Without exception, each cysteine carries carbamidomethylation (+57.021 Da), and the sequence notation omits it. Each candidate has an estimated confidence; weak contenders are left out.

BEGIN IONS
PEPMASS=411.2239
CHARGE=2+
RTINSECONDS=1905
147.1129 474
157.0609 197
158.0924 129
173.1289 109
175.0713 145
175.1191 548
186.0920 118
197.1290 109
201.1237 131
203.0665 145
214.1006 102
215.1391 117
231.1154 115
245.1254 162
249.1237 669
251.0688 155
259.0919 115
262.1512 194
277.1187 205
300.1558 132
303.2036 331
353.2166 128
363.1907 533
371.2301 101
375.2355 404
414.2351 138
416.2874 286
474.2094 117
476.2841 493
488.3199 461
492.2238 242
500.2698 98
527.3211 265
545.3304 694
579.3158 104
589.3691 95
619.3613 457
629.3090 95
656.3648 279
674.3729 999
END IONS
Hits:
1) FEELGVK (0.99)
Theoretical neutral mass: 820.4331 Da
Precursor error: +0.2 ppm
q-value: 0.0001
Source protein: Lactoylglutathione lyase (GLO1, Q04760)
Position in protein: 142-148
Measured neutral mass: 820.433 Da
Peak labels: y6 (674.37); y5 (545.33); a2 (249.12); y1 (147.11); y3 (303.20); y4 (416.29); y6-H2O (656.36); y5-H2O (527.32); b2 (277.12); ELG internal (300.16); EE internal (259.09)

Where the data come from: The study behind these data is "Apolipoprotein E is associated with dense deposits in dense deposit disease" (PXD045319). Sample source (organism): Homo sapiens. The sample: material: laser-microdissected glomeruli (FFPE kidney biopsy); clinical group: dense deposit disease. The peptides come from proteins digested with trypsin.